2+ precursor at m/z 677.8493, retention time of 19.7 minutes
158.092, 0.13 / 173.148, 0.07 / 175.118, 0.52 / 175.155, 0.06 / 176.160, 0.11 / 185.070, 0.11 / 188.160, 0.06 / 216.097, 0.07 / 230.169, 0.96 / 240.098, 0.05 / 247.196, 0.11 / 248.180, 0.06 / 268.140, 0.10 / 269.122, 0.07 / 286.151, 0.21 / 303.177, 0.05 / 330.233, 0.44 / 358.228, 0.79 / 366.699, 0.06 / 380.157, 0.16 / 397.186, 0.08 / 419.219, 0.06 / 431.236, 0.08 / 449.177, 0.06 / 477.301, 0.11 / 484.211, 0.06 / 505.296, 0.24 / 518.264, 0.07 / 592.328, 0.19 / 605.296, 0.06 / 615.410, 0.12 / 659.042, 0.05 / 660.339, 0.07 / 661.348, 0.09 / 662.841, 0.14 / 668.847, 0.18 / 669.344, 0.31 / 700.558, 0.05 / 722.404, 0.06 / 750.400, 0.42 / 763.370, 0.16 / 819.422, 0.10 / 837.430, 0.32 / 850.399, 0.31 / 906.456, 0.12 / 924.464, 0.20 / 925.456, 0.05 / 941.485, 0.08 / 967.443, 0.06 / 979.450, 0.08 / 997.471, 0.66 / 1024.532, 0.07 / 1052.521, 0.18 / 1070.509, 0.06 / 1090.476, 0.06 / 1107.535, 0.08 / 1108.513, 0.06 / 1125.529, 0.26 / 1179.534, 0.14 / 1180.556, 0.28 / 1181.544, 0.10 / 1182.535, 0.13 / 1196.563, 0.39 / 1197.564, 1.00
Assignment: (+229.16)-QFSSASSQQR
ID confidence: 99%
Close rivals: n/a
Elemental formula: C53[13C]4H92N17[15N]O20
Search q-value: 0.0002
Protein: Translation initiation factor eIF2B subunit gamma (Eif2b3, B1AUN2)
Taxon: Mus musculus
Order not fixed by the main ion series: S4-A5
Matched peaks:
m/z 158.092: y1-NH3
m/z 175.118: y1
m/z 216.097: SQ internal
m/z 230.169: whole tag
m/z 286.151: y2-NH3
m/z 303.177: y2
m/z 330.233: a1
m/z 358.228: b1
m/z 431.236: y3
m/z 477.301: a2
m/z 505.296: b2
m/z 518.264: y4
m/z 592.328: b3
m/z 605.296: y5
m/z 661.348: b4-H2O
m/z 668.847: parent-H2O 2+
m/z 722.404: a5
m/z 750.400: b5
m/z 763.370: y7
m/z 819.422: b6-H2O
m/z 837.430: b6
m/z 850.399: y8
m/z 906.456: b7-H2O
m/z 924.464: b7
m/z 979.450: y9-H2O
m/z 997.471: y9
m/z 1052.521: b8

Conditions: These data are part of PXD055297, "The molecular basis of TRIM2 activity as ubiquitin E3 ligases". The study's record names Homo sapiens and Mus musculus. Sample conditions: method: TMT isobaric labelling, high pH reversed-phase fractionation, nanoLC-MS/MS DDA; fraction: fraction 7. Digest: trypsin. Which fragmentation method? HCD.